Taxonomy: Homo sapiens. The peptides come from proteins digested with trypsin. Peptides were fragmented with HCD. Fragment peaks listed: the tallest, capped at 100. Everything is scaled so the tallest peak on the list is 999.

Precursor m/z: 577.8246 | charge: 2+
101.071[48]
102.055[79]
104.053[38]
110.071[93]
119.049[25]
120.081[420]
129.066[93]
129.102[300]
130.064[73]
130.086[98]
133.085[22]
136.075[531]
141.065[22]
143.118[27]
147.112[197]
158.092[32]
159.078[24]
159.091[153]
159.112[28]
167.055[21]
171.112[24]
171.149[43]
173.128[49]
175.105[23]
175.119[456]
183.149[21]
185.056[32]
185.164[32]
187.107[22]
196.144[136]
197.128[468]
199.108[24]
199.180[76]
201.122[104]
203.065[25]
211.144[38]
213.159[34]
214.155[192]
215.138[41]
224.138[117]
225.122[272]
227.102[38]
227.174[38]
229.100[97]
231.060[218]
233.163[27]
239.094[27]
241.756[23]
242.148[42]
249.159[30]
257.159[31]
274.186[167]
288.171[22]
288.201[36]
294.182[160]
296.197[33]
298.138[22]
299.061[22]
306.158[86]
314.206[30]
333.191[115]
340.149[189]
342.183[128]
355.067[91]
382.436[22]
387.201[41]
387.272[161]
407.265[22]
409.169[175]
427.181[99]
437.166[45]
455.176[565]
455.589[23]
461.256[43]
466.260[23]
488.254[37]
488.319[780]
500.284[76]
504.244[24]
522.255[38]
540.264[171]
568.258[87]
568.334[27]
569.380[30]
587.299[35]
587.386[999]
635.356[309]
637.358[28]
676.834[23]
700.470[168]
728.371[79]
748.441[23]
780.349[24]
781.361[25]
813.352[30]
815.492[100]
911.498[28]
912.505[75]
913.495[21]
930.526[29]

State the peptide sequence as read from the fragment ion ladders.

Precursor neutral mass is 1153.635 Da (m/z 577.8246, charge state 2+).

y ladder as read from the C-terminus, with water plus a proton (19.018) as the base:
y1 175.119: +156.101 = R
y2 274.186: +99.067 = V
y3 387.272: +113.086 = L/I
y4 488.319: +101.047 = T
y5 587.386: +99.067 = V
y6 700.470: +113.084 = L/I
y7 815.492: +115.022 = D
y8 930.526: +115.034 = D
Going from the last y ion to the whole peptide (MH+): 224.12 = a gap, not read here

Beginning at a proton (1.007), read the b ions from the N-terminus:
b? 225.122: +224.115 = a gap, not read here
b? 340.149: +115.027 = D
b? 455.176: +115.027 = D
b? 568.258: +113.082 = L/I

These steps get as far as {224.115}DDLVTLVR, leaving the gaps open. Read L as L or I.

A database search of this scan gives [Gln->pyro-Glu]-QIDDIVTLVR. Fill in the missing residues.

224.115: [Gln->pyro-Glu]-QI, 224.116 by calculation
Peptide mass: 1153.634 Da (calculated).

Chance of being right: 99%
Fragment annotation: y5 at 587.386; y4 at 488.319; b4 at 455.176; a2 at 197.128; y1 at 175.119; b2 at 225.122; int. DD at 231.060; b3 at 340.149; a5 at 540.264; y6 at 700.470; y2 at 274.186; y3 at 387.272; int. VT at 201.122; y7 at 815.492; a4 at 427.181; b5 at 568.258; y8-H2O at 912.505; int. VT-CO at 173.128; Q immonium at 101.071; b4-H2O at 437.166; int. TL at 215.138; int. IV at 213.159; int. IVT-H2O at 296.197; int. IV-CO at 185.164; y1-NH3 at 158.092; y2-NH3 at 257.159; int. IVT at 314.206; y5-H2O at 569.380; y8 at 930.526; int. DD-CO at 203.065; y8-NH3 at 913.495